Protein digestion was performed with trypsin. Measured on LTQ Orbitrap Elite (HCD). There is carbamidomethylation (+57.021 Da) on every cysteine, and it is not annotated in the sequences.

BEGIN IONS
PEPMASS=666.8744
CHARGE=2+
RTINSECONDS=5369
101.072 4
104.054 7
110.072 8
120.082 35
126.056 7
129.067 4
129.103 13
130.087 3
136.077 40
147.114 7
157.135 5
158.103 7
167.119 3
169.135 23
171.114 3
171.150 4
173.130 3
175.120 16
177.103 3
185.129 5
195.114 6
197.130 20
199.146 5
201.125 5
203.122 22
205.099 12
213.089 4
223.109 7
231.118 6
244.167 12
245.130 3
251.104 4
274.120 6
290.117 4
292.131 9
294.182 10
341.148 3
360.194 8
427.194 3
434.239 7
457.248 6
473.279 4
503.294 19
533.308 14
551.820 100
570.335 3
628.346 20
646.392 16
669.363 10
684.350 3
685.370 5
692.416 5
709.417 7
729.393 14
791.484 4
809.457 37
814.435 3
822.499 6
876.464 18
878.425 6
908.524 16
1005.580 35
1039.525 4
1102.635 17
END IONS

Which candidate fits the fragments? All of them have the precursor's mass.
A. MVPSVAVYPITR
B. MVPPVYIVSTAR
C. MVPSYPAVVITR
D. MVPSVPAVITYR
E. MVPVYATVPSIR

Choice B, MVPPVYIVSTAR.

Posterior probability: 99%
Labelled peaks: {"104.054": "imm. M", "136.077": "imm. Y", "167.119": "internal PP-CO", "169.135": "internal VP-CO", "175.120": "y1", "195.114": "internal PP", "197.130": "internal VP", "203.122": "a2", "231.118": "b2", "294.182": "internal VPP", "360.194": "internal PVY", "434.239": "y4", "457.248": "internal PPVY", "473.279": "internal PVYI", "503.294": "y9 2+", "533.308": "y5", "551.820": "y10 2+", "570.335": "internal PPVYI", "646.392": "y6", "809.457": "y7", "908.524": "y8", "1005.580": "y9", "1102.635": "y10"}